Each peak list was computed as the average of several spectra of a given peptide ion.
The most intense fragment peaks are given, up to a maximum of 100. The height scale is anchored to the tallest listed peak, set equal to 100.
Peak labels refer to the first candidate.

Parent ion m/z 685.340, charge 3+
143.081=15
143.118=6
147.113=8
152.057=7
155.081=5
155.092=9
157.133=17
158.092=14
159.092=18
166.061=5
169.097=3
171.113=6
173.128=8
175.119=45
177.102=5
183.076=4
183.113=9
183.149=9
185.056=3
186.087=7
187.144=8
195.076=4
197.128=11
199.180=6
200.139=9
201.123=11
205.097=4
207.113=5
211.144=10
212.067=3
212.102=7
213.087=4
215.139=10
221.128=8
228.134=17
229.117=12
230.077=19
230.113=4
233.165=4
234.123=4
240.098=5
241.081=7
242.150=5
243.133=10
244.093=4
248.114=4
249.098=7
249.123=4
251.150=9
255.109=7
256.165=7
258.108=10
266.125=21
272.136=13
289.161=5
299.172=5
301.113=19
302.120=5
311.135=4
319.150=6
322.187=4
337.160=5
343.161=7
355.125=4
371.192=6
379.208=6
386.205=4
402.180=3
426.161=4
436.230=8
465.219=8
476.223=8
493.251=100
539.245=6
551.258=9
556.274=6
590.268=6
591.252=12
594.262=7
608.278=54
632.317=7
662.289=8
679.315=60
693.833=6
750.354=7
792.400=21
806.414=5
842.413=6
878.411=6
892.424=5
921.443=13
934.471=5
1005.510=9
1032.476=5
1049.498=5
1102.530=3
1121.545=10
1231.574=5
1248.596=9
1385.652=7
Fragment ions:
y1	175.119
y2	289.161
y3	436.230
y4	493.251
y5	608.278
y6	679.315
y7	792.400
y8	921.443
y9	1049.498
y11	1248.596
y12	1385.652
y15^2	842.413
b2	143.081
b3	256.165
b4	371.192
b6	556.274
b8	806.414
b9	934.471
b10	1005.510
y1-NH3	158.092
y2-NH3	272.136
y4-NH3	476.223
y5-NH3	591.252
y6-NH3	662.289
y9-NH3	1032.476
y10-H2O	1102.530
y11-NH3	1231.574
b6-NH3	539.245
int(GF-CO)	177.102
int(NA)	186.087
int(ID-CO)	201.123
int(GF)	205.097
int(EL-CO)	215.139
int(ID)	229.117
int(DN)	230.077
int(QE-CO)	230.113
int(QE-H2O)	240.098
int(EL)	243.133
int(AN(+0.98)G)	244.093
int(IH)	251.150
int(QE)	258.108
int(HQ)	266.125
int(NAI)	299.172
int(DNA)	301.113
int(AIH)	322.187
int(HQA)	337.160
int(IDN)	343.161
int(IHQ)	379.208
int(HQAQ)	465.219
int(DNA) M+1	302.120
Candidates, best first:
- AAIDNAIHQAQELAN(+0.98)GFNR (firm, 99%)
Mods: deamidation on N15
Chemical formula: C87H136N28O30
Theoretical neutral mass: 2052.9977 Da
Order not shown by the fragments: N5-A6

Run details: Source species: Escherichia coli. Acquired with HCD fragmentation.